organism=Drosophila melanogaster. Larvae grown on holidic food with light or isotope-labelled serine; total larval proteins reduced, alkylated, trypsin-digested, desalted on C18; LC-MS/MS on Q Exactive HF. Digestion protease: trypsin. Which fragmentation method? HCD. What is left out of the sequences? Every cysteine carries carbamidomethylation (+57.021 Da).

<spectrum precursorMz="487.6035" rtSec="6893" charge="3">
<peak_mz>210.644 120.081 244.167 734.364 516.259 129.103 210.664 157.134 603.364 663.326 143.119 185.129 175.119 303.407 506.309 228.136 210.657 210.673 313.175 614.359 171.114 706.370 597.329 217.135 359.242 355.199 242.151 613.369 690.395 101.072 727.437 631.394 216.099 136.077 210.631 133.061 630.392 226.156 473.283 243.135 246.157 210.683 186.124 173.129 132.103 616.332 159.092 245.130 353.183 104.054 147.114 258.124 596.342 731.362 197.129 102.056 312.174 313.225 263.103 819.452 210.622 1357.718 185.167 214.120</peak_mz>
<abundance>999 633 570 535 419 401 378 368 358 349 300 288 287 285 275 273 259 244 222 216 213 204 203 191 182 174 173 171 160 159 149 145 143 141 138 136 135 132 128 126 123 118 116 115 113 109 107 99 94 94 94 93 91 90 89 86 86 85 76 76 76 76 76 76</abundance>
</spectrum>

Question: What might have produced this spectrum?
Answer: RPFDFAIQLEPK
Posterior probability: 99%

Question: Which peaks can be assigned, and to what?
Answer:
  120.08 F immonium
  244.17 y2
  734.36 b6
  516.26 b4
  129.10 y1-H2O
  663.33 b5
  614.36 y5
  706.37 a6
  597.33 y5-NH3
  355.20 y3-H2O
  101.07 Q immonium
  727.44 y6
  226.16 y2-H2O
  147.11 y1
  596.34 y5-H2O
  102.06 E immonium

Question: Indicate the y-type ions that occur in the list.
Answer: y1, y2, y5 and y6.